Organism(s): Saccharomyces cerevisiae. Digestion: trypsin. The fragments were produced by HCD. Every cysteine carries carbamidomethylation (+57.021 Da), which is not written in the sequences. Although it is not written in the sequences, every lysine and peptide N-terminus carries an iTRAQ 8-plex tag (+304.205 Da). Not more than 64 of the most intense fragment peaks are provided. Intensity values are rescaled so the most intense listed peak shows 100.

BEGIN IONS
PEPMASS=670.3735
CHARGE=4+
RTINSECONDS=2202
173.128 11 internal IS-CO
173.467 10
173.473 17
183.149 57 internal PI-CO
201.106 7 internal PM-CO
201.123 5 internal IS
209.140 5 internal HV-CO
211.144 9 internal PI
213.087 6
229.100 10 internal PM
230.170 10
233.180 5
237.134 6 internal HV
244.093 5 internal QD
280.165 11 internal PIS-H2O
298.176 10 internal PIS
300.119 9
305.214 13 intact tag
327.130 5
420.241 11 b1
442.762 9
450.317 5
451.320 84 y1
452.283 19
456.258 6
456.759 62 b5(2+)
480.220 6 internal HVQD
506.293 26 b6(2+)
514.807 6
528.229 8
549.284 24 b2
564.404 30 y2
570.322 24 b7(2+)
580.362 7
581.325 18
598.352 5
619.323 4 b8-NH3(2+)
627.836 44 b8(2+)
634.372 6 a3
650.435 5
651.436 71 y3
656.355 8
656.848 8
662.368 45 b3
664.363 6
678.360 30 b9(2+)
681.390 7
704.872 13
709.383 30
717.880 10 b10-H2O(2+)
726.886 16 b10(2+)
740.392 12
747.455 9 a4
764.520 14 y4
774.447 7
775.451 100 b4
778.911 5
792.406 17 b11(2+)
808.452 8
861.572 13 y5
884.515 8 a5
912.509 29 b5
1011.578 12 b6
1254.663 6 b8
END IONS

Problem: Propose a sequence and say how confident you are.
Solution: DELLHVQDTPMYAPISLK
ID confidence: 0.99

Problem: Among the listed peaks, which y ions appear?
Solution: y1, y2, y3, y4 and y5.

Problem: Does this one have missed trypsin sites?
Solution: No missed sites.

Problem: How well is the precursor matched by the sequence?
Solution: Theoretical m/z 670.3725; mass error +1.4 ppm.

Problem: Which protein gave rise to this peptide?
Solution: Ribosome biogenesis protein YTM1 (YTM1, Q12024), residues 18 to 35.